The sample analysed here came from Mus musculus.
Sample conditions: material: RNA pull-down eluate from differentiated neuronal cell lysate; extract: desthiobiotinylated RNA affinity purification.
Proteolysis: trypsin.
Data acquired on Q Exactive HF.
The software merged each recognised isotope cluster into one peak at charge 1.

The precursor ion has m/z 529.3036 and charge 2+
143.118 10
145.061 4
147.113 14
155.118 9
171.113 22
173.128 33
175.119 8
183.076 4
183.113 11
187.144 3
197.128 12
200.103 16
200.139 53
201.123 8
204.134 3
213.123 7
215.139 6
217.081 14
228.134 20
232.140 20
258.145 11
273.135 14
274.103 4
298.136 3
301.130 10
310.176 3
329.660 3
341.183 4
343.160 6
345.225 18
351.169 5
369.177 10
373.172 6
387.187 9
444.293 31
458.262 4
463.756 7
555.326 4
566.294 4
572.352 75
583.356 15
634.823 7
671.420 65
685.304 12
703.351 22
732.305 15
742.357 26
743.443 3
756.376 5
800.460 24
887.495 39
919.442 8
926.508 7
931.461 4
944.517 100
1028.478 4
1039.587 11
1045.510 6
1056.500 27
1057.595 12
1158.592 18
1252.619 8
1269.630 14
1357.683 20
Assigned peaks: 944.517 y9, 572.352 y5, 671.420 y6, 200.139 int. VQ-CO, 887.495 y8, 444.293 y4, 800.460 y7, 171.113 b2, 232.140 y2, 228.134 int. VQ, 345.225 y3, 217.081 int. SE, 1057.595 p, 258.145 b3, 143.118 a2, 369.177 b4-H2O, 387.187 b4, 175.119 y1, 926.508 y9-H2O, 463.756 y9-H2O²⁺, 373.172 int. GSEV, 555.326 y5-NH3, 145.061 int. GS, 274.103 int. GSE
Proposed sequence: IGSEVQVLGR (99%)
Mods: none
Molecular formula: C45H80N14O15
Precursor mass error: -0.1 ppm
Explained intensity: 58%
Order taken from the database: none